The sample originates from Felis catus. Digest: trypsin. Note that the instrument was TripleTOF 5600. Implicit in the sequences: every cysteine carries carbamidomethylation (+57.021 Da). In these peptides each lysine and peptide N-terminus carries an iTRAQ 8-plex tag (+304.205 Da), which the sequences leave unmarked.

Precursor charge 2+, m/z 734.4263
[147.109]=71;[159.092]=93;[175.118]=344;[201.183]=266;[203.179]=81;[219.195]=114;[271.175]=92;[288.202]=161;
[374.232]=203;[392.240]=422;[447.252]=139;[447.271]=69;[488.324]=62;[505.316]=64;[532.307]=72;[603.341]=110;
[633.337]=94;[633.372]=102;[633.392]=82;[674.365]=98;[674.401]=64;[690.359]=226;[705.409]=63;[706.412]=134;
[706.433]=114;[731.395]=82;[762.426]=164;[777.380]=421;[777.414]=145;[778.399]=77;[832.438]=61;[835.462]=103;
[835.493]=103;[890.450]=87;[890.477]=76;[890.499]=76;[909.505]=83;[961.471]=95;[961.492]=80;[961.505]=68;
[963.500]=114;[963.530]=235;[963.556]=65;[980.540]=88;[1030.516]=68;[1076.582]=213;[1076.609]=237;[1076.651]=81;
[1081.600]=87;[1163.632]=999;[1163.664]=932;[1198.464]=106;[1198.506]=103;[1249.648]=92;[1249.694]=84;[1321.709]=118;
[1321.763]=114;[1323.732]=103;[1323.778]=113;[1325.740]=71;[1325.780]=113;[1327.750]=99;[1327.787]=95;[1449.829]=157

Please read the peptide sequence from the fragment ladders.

The precursor at m/z 734.4263 with charge 2+ has a neutral mass of 1466.838 Da.

The y series is read from the C-terminus and starts from water plus a proton (19.018):
y1 175.118: +156.100 = R
y2 288.202: +113.084 = L/I
y4 488.324: +200.122 = a gap that fits L/I + S, or T + V (order open)
y6 706.433: +218.109 = a gap that fits A + F (order open)
y7 835.462: +129.029 = E
y8 963.530: +128.068 = Q
y9 1076.609: +113.079 = L/I
MH+ - last y ion: 391.24 = S with the terminal +304.21

The b series goes from the N-terminus, and its starting value is a proton (1.007):
b1 392.240: +391.233 = S with the terminal +304.21
b3 633.392: +241.152 = a gap that fits L/I + Q (order open)
b4 762.426: +129.034 = E
b5 909.505: +147.079 = F
b6 980.540: +71.035 = A
b7 1081.600: +101.060 = T
Delta mass, final b ion to full peptide (MH+ minus water): 368.23 = an open gap

From b 1081.600, y 288.202 and the neutral mass: 99.05 = V

With a calculated mass of 1466.840 Da, SLQEFATVLR is the matched peptide. Note that the steps do not separate L from I.

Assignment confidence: 99%
Interpreted peaks: 175.12 (y1), 271.18 (y2-NH3), 288.20 (y2), 392.24 (b1), 488.32 (y4), 633.39 (b3), 706.43 (y6), 762.43 (b4), 835.46 (y7), 909.51 (b5), 963.50 (b6-NH3), 963.53 (y8), 980.54 (b6), 1076.61 (y9), 1081.60 (b7), 1163.63 (b8-NH3)